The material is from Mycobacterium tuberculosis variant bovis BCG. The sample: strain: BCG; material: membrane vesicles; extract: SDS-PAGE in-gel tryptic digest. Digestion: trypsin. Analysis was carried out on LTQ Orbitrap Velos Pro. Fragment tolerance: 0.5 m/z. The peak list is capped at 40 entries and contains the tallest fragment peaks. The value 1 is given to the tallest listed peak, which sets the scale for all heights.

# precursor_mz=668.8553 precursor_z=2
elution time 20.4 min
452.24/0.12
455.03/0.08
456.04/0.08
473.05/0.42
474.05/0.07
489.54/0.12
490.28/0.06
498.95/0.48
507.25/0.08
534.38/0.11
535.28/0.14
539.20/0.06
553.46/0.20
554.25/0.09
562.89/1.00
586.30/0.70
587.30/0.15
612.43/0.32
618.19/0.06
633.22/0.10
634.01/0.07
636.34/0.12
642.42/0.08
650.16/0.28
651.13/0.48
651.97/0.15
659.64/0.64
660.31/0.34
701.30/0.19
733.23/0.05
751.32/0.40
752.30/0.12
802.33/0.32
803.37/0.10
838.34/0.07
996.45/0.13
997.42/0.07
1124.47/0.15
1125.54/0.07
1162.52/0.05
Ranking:
- IVGAH(+57.02)TDSPNLR, highly likely
Modifications: carbamidomethylation on H5
Molecular formula: C56H93N19O19
Precursor mass error: +4.9 ppm
Bonds covered: 9 of 11
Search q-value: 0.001
Source protein: Probable M18 family aminopeptidase 2 (apeB, P9WHT1)
Organism: Mycobacterium tuberculosis
Order taken from the database: P9-L11
Matched peaks:
y8++: 498.95
a5+: 507.25
y9++: 534.38
b5+: 535.28
y10++: 562.89
y5+: 586.30
y5+ M+1: 587.30
y11++: 612.43
b6-H2O+: 618.19
b6+: 636.34
p-H2O++: 659.64
y6+: 701.30
b7-H2O+: 733.23
b7+: 751.32
b7+ M+1: 752.30
y7+: 802.33
y7+ M+1: 803.37
b8+: 838.34
y8+: 996.45
y8+ M+1: 997.42
y10+: 1124.47
y10+ M+1: 1125.54
b11+: 1162.52